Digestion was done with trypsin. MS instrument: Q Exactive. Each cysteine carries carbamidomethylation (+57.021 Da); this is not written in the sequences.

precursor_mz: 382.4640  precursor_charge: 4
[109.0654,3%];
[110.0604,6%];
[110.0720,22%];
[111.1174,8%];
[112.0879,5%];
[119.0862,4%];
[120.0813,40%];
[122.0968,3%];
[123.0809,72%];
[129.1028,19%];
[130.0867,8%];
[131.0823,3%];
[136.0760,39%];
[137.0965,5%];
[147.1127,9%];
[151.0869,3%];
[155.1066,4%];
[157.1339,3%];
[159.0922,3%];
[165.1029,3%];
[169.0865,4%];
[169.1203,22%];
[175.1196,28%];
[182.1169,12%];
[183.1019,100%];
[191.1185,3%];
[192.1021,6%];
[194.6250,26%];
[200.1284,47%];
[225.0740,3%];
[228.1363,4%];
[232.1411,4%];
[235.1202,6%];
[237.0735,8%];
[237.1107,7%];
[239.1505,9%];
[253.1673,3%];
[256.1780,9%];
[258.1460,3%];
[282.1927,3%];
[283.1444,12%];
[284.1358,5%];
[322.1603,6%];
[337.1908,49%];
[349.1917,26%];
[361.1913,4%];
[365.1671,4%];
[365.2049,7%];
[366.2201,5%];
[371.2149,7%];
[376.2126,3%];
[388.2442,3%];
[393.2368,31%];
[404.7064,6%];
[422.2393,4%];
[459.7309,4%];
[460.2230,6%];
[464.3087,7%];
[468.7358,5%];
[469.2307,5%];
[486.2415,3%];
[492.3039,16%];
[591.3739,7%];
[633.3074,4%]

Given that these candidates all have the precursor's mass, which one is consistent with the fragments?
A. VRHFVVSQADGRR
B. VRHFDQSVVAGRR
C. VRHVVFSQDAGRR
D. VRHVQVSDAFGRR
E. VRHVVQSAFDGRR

It's E: VRHVVQSAFDGRR.

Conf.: very high, 99%
Labelled peaks: y1 = 175.1196, y3 = 388.2442, y3^2 = 194.6250, y3^3 = 130.0867, y6^2 = 361.1913, y7^2 = 404.7064, y8^2 = 468.7358, b2 = 256.1780, b3 = 393.2368, b4 = 492.3039, b5 = 591.3739, y3-17 = 371.2149, y4-17 = 486.2415, y5-17 = 633.3074, y8-18^2 = 459.7309, y8-17^2 = 460.2230, b2-17 = 239.1505, b3-17 = 376.2126, a4 = 464.3087, immonium H = 110.0720, immonium R-17 = 112.0879, immonium F = 120.0813